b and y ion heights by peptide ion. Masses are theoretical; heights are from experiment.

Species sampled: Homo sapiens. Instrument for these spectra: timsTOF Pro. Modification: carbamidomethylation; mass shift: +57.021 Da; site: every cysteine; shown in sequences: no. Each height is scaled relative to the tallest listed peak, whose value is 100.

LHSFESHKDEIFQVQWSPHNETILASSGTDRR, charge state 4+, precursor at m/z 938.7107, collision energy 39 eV
Mz=251.150 | ab=64 | ann=b2
Mz=331.220 | ab=87 | ann=y2
Mz=338.182 | ab=53 | ann=b3
Mz=446.247 | ab=91 | ann=y3
Mz=604.316 | ab=50 | ann=y5
Mz=605.778 | ab=98 | ann=b10²⁺
Mz=614.293 | ab=58 | ann=b5
Mz=662.320 | ab=61 | ann=b11²⁺
Mz=778.892 | ab=76 | ann=y14²⁺
Mz=799.884 | ab=30 | ann=b13²⁺
Mz=827.419 | ab=49 | ann=y15²⁺
Mz=838.384 | ab=47 | ann=b7
Mz=849.417 | ab=96 | ann=y8
Mz=849.418 | ab=56 | ann=b14²⁺
Mz=870.935 | ab=74 | ann=y16²⁺
Mz=913.447 | ab=74 | ann=b15²⁺
Mz=962.501 | ab=49 | ann=y9
Mz=963.974 | ab=49 | ann=y17²⁺
Mz=1006.487 | ab=48 | ann=b16²⁺
Mz=1028.004 | ab=66 | ann=y18²⁺
Mz=1050.003 | ab=83 | ann=b17²⁺
Mz=1077.538 | ab=57 | ann=y19²⁺
Mz=1081.506 | ab=100 | ann=b9

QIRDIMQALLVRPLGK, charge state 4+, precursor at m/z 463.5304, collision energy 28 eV
Mz=391.766 | ab=82 | ann=y7²⁺
Mz=398.251 | ab=20 | ann=b3
Mz=414.271 | ab=35 | ann=y4
Mz=448.308 | ab=79 | ann=y8²⁺
Mz=483.827 | ab=53 | ann=y9²⁺
Mz=513.278 | ab=100 | ann=b4
Mz=570.372 | ab=67 | ann=y5
Mz=626.362 | ab=72 | ann=b5
Mz=669.441 | ab=48 | ann=y6
Mz=757.403 | ab=27 | ann=b6
Mz=782.525 | ab=48 | ann=y7
Mz=885.461 | ab=22 | ann=b7
Mz=895.609 | ab=37 | ann=y8
Mz=966.646 | ab=31 | ann=y9

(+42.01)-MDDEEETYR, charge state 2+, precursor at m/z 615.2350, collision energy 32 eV
Mz=289.085 | ab=22 | ann=b2
Mz=338.182 | ab=25 | ann=y2
Mz=404.112 | ab=16 | ann=b3
Mz=439.230 | ab=49 | ann=y3
Mz=533.155 | ab=8 | ann=b4
Mz=568.273 | ab=43 | ann=y4
Mz=662.197 | ab=5 | ann=b5
Mz=697.315 | ab=100 | ann=y5
Mz=826.358 | ab=51 | ann=y6
Mz=941.385 | ab=15 | ann=y7
Mz=1056.412 | ab=40 | ann=y8

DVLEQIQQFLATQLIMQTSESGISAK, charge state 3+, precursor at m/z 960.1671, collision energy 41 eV
Mz=215.103 | ab=10 | ann=b2
Mz=305.182 | ab=64 | ann=y3
Mz=328.187 | ab=37 | ann=b3
Mz=418.266 | ab=32 | ann=y4
Mz=440.225 | ab=12 | ann=y9²⁺
Mz=457.229 | ab=41 | ann=b4
Mz=475.287 | ab=41 | ann=y5
Mz=504.254 | ab=28 | ann=y10²⁺
Mz=562.320 | ab=23 | ann=y6
Mz=569.774 | ab=23 | ann=y11²⁺
Mz=585.288 | ab=48 | ann=b5
Mz=626.316 | ab=17 | ann=y12²⁺
Mz=682.858 | ab=29 | ann=y13²⁺
Mz=691.362 | ab=11 | ann=y7
Mz=698.372 | ab=74 | ann=b6
Mz=746.887 | ab=12 | ann=y14²⁺
Mz=778.394 | ab=83 | ann=y8
Mz=797.411 | ab=11 | ann=y15²⁺
Mz=826.430 | ab=35 | ann=b7
Mz=832.930 | ab=19 | ann=y16²⁺
Mz=879.442 | ab=66 | ann=y9
Mz=889.472 | ab=23 | ann=y17²⁺
Mz=954.489 | ab=30 | ann=b8
Mz=1007.500 | ab=55 | ann=y10
Mz=1027.035 | ab=16 | ann=y19²⁺
Mz=1091.065 | ab=26 | ann=y20²⁺
Mz=1101.557 | ab=11 | ann=b9
Mz=1138.541 | ab=100 | ann=y11
Mz=1211.636 | ab=15 | ann=y22²⁺
Mz=1214.642 | ab=7 | ann=b10
Mz=1251.625 | ab=26 | ann=y12
Mz=1276.157 | ab=10 | ann=y23²⁺
Mz=1285.679 | ab=11 | ann=b11
Mz=1364.709 | ab=12 | ann=y13
Mz=1386.726 | ab=8 | ann=b12
Mz=1492.768 | ab=2 | ann=y14
Mz=1627.869 | ab=2 | ann=b14

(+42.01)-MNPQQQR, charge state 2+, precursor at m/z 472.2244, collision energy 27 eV
Mz=288.101 | ab=29 | ann=b2
Mz=303.178 | ab=19 | ann=y2
Mz=431.236 | ab=36 | ann=y3
Mz=559.295 | ab=89 | ann=y4
Mz=656.347 | ab=100 | ann=y5
Mz=770.390 | ab=37 | ann=y6

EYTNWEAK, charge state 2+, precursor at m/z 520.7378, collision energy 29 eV
Mz=218.150 | ab=71 | ann=y2
Mz=293.113 | ab=31 | ann=b2
Mz=347.193 | ab=60 | ann=y3
Mz=394.161 | ab=42 | ann=b3
Mz=533.272 | ab=69 | ann=y4
Mz=647.315 | ab=100 | ann=y5
Mz=694.283 | ab=36 | ann=b5
Mz=748.362 | ab=62 | ann=y6

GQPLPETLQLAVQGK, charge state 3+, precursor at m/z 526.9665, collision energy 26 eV
Mz=332.193 | ab=34 | ann=y3
Mz=372.224 | ab=100 | ann=y7²⁺
Mz=396.224 | ab=56 | ann=b4
Mz=431.261 | ab=69 | ann=y4
Mz=502.298 | ab=40 | ann=y5
Mz=592.338 | ab=90 | ann=y11²⁺
Mz=615.382 | ab=43 | ann=y6
Mz=697.406 | ab=86 | ann=y13²⁺
Mz=723.367 | ab=37 | ann=b7
Mz=743.441 | ab=75 | ann=y7
Mz=856.525 | ab=54 | ann=y8
Mz=957.573 | ab=58 | ann=y9
Mz=1183.668 | ab=45 | ann=y11